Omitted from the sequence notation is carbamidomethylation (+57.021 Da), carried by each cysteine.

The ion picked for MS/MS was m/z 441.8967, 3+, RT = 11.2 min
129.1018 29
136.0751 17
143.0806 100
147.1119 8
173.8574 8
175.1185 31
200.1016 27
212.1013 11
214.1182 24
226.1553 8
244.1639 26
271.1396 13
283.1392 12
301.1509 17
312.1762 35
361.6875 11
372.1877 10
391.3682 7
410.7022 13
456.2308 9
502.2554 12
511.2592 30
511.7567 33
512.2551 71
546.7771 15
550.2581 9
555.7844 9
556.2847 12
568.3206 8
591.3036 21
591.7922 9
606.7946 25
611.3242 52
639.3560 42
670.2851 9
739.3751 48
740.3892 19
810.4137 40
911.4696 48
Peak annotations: 175.1185 (y1), 312.1762 (y2), 512.2551 (y4), 611.3242 (y5), 739.3751 (y6), 810.4137 (y7), 911.4696 (y8), 456.2308 (y8++), 555.7844 (y10++), 591.3036 (y11++), 143.0806 (b2), 214.1182 (b3), 511.2592 (y9-H2O++), 511.7567 (y9-NH3++), 546.7771 (y10-H2O++), 200.1016 (int AQ), 271.1396 (int AAQ), 283.1392 (int AQT-H2O), 301.1509 (int AQT), 372.1877 (int AAQT)
Best hit: AAAAQTAQVAEHR [firm, 99%]
Modifications: none
Elemental formula: C54H90N20O19
Theoretical neutral mass: 1322.6691 Da
Precursor mass error: -0.6 ppm
Share of listed intensity explained: 69%
Cleavages seen: 9 of 12
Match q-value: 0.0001
Protein's organism: Caenorhabditis elegans

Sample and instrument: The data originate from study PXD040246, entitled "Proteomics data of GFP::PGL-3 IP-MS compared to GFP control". This one is from Caenorhabditis elegans. Sample details: material: embryos; treatment: heat stress (26 °C); extract: GFP-Trap immunoprecipitation. Proteolytic enzyme: trypsin. Data were collected with HCD fragmentation on Orbitrap Exploris 480.